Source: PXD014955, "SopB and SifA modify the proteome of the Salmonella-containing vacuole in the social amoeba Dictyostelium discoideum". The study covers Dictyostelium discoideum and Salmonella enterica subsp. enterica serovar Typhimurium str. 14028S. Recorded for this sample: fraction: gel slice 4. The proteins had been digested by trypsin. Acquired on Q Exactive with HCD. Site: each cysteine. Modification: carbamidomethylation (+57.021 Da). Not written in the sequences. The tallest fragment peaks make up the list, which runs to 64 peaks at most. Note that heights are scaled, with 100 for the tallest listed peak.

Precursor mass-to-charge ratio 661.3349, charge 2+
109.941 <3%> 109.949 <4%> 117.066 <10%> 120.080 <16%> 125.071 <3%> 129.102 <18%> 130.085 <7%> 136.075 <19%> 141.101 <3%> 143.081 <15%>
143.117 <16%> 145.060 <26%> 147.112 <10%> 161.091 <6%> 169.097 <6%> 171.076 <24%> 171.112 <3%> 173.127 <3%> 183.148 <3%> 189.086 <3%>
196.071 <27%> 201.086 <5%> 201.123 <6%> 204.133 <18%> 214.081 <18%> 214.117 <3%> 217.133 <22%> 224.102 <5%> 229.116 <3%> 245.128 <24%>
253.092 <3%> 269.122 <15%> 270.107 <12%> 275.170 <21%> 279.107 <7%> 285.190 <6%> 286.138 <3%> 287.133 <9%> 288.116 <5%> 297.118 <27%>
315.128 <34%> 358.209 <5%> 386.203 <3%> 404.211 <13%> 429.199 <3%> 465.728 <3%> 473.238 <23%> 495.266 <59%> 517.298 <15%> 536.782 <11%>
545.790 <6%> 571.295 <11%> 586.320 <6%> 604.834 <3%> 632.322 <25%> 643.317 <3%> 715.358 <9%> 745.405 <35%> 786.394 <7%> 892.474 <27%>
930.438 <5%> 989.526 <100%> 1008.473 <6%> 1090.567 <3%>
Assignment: GSSTPFIDIEAGK, 99%
Modifications: none
Formula: C58H92N14O21
Error: -0.7 ppm
Explained intensity: 73%
Bond coverage: 11 of 12
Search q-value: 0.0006
Protein match: Putative uncharacterized protein DDB_G0284097 (DDB_G0284097, Q54Q48)
Protein positions: 331-343
Taxon: Dictyostelium discoideum
Precursor neutral mass: 1320.655 Da
Residues whose order the peaks leave open: G1-S2
Peak identities: 989.53 -> y9+, 495.27 -> y9++, 745.41 -> y7+, 315.13 -> b4-H2O+, 892.47 -> y8+, 145.06 -> b2+, 632.32 -> y6+, 171.08 -> int. ST-H2O, 245.13 -> int. PF, 473.24 -> int. PFID, 217.13 -> int. PF-CO, 275.17 -> y3+, 129.10 -> y1-H2O+, 204.13 -> y2+, 214.08 -> b3-H2O+, 120.08 -> imm(F), 517.30 -> y5+, 404.21 -> y4+, 536.78 -> y10-H2O++, 147.11 -> y1+, 117.07 -> a2+, 715.36 -> int. PFIDIE, 130.09 -> y1-NH3+, 161.09 -> int. ST-CO, 201.12 -> int. ID-CO, 545.79 -> y10++, 586.32 -> int. PFIDI, 358.21 -> int. PFI, 201.09 -> int. EA, 286.14 -> int. STP, 189.09 -> int. ST, 386.20 -> y4-H2O+, 429.20 -> int. DIEA, 1090.57 -> y10+, 229.12 -> int. ID